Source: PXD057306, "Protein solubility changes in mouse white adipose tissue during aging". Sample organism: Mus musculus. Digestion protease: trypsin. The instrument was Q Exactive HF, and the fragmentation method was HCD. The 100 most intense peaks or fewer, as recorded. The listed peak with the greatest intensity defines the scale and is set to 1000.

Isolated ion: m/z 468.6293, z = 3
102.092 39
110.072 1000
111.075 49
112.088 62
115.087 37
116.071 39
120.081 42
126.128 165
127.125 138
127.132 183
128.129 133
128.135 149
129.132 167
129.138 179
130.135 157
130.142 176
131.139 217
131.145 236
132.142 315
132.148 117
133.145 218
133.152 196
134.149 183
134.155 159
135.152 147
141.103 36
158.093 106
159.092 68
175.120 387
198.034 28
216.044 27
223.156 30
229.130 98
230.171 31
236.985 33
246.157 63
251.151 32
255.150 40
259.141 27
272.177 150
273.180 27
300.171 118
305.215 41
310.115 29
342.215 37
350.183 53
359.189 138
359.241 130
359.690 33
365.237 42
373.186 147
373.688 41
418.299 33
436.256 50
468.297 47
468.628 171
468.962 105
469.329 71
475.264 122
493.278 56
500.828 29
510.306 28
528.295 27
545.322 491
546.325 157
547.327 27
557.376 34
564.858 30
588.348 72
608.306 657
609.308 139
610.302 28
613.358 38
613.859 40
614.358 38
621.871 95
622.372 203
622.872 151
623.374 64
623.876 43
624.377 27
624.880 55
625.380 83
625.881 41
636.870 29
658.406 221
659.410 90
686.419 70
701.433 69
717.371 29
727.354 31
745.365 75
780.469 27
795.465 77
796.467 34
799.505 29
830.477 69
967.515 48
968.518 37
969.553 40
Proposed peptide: [TMTpro]-IRELIAQTR
Confidence: 99%
Mods: a TMTpro tag on the N-terminus; Share of listed intensity explained: 45%; Cleavages seen: 8 of 8; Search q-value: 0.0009; Source protein: Laminin subunit alpha-4 (Lama4, P97927); Organism: Mus musculus; Neutral mass: 1402.866 Da; Stretches of unproven order: none
Explained peaks:
y1: 175.12
y4: 475.26
y5: 588.35
y6: 701.43
y7: 830.48
b1: 418.30
b6++: 500.83
b7++: 564.86
y1-NH3: 158.09
y2-NH3: 259.14
y4-H2O++: 229.13
y6-H2O++: 342.22
y8-NH3: 969.55
b2-NH3: 557.38
b3-NH3: 686.42
b4-NH3: 799.51
parent+++: 468.63
R-NH3 immonium: 112.09
intact tag: 305.22
reporter: 126.13
reporter: 127.13
reporter: 127.13
reporter: 128.13
reporter: 128.14
reporter: 129.13
reporter: 129.14
reporter: 130.14
reporter: 130.14
reporter: 131.14
reporter: 131.15
reporter: 132.14
reporter: 132.15
reporter: 133.15
reporter: 133.15
reporter: 134.15
reporter: 134.16
reporter: 135.15
parent+++ isotope: 468.96
Probable co-eluting peptide: [TMTpro]-MGDHLWIAR, 3+, precursor 468.26. Ions: y2 246.16, y3 359.24, b2 493.28, y4 545.32, b3 608.31, y5 658.41, b4 745.37, y6 795.47, y8 967.52